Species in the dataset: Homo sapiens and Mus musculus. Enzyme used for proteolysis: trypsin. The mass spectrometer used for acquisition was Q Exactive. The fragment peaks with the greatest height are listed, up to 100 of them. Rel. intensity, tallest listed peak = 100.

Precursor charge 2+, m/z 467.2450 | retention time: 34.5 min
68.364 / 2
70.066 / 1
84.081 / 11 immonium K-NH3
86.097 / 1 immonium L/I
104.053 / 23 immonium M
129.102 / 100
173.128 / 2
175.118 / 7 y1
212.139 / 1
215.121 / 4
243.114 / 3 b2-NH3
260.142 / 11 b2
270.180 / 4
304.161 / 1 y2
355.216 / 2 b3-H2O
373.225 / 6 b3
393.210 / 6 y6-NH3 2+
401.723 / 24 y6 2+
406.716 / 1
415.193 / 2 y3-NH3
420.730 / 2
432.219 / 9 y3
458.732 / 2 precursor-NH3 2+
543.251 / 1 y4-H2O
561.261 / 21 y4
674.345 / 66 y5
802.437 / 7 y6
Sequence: MKLEQER
How sure: very strong, 99%
Error: +0.5 ppm
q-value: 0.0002
Neutral mass: 932.475 Da